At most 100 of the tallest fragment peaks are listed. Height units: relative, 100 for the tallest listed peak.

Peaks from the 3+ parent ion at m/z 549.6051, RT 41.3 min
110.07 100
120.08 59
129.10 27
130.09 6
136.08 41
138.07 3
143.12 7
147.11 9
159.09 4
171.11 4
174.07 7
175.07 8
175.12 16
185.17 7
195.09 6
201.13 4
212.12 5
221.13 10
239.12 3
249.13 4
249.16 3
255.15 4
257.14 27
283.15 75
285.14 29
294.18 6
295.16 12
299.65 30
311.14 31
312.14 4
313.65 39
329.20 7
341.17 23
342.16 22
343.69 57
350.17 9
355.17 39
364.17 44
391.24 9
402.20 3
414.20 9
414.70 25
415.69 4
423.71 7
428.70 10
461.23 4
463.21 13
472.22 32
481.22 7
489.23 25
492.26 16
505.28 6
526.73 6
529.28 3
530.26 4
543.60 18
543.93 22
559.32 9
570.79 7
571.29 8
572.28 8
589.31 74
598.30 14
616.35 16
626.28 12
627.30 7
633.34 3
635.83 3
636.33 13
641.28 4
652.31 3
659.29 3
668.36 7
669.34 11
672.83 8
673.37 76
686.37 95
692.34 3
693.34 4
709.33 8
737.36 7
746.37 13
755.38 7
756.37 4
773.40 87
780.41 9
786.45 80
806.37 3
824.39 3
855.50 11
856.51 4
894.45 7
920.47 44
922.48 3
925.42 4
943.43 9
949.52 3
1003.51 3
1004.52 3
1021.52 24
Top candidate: HFFGHTFSPPYGPR, confident
Share of listed intensity explained: 60% | Cleavages seen: 10 of 13 | Species: Homo sapiens
Annotated peaks:
- 110.07: H immonium
- 120.08: F immonium
- 136.08: Y immonium
- 175.12: y1
- 195.09: internal GH
- 221.13: internal TF-CO
- 239.12: internal HT
- 249.13: internal TF
- 255.15: y2-NH3
- 257.14: a2
- 285.14: b2
- 295.16: y5++
- 313.65: b5++
- 329.20: y3
- 342.16: internal FGH
- 343.69: y6++
- 355.17: b6-H2O++
- 364.17: b6++
- 414.20: b3-H2O
- 428.70: b7-H2O++
- 472.22: b8-H2O++
- 481.22: b8++
- 489.23: b4
- 492.26: y4
- 543.60: p-H2O+++
- 543.93: p-NH3+++
- 570.79: y10-H2O++
- 571.29: y10-H2O++ 13C
- 589.31: y5
- 669.34: y6-NH3
- 672.83: y12-H2O++
- 686.37: y6
- 746.37: y13-H2O++
- 756.37: y7-NH3
- 773.40: y7
- 920.47: y8
- 943.43: b8-H2O
- 1003.51: y9-H2O
- 1004.52: y9-H2O 13C
- 1021.52: y9

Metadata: The sample was taken from Homo sapiens. Cleaved with trypsin. These are HCD spectra.